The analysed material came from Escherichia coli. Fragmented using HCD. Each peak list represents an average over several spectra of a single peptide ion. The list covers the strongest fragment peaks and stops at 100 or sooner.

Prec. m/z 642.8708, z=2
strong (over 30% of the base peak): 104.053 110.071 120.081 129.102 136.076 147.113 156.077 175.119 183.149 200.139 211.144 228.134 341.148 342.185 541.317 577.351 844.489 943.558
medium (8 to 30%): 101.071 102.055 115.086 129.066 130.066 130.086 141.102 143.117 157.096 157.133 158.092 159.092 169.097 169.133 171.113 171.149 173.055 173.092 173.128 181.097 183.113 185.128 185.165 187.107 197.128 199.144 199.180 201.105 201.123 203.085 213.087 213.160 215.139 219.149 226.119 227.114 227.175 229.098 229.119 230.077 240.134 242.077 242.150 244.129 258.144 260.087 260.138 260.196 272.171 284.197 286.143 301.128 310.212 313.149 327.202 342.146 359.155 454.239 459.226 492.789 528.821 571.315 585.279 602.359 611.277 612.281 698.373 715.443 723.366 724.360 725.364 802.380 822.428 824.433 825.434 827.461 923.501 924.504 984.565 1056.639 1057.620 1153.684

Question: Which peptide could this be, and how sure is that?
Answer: MPLVEIIRGEK (firm)

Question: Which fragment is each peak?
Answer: imm E at 102.055 | imm M at 104.053 | y1-H2O+ at 129.102 | y1-NH3+ at 130.086 | y1+ at 147.113 | a2+ at 201.105 | b2+ at 229.098 | y2-H2O+ at 258.144 | PLV internal at 310.212 | b3+ at 342.185 | y9++ at 528.821 | y10++ at 577.351 | y5+ at 602.359 | y6+ at 715.443 | y7-NH3+ at 827.461 | y7+ at 844.489 | y8+ at 943.558 | y9+ at 1056.639 | y10+ at 1153.684

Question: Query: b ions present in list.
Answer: b2 and b3.

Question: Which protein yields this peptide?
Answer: Fatty acid oxidation complex subunit alpha (fadB, P21177), residues 458 to 468.